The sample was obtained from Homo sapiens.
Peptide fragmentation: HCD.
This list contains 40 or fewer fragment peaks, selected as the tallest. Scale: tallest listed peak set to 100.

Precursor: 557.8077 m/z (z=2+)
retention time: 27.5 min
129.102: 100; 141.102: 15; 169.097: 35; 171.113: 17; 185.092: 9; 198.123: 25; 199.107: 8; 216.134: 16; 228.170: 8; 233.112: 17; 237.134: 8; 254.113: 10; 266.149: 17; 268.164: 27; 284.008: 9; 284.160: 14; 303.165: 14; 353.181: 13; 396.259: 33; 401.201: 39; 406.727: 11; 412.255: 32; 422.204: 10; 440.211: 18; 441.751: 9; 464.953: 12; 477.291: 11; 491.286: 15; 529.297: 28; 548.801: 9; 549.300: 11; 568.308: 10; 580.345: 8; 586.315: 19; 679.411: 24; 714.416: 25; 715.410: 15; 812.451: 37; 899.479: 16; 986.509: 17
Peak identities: 141.102 int. PA-CO; 169.097 int. PA; 171.113 int. AV; 185.092 int. SP; 198.123 b2-H2O; 199.107 b2-NH3; 216.134 b2; 228.170 int. VK; 233.112 y2; 266.149 int. PSV-H2O; 268.164 int. PAV; 284.160 int. PSV; 303.165 b3; 396.259 int. VKPA; 401.201 y4; 406.727 y8 2+; 412.255 int. PSVK; 441.751 b9 2+; 491.286 b10 2+; 529.297 y5; 548.801 precursor-H2O 2+; 549.300 precursor-NH3 2+; 568.308 b6-H2O; 580.345 int. PSVKPA; 586.315 b6; 714.416 b7; 812.451 y8; 899.479 y9; 986.509 y10
Top hit: KSSPSVKPAVD (99%)
Modifications: none; Monoisotopic mass: 1113.6030 Da; Mass error: -1.9 ppm; Intensity explained: 70%; Source protein: Anamorsin (CIAPIN1, Q6FI81); Observed mass: 1113.601 Da; Residues whose order the peaks leave open: P4-V6, P8-A9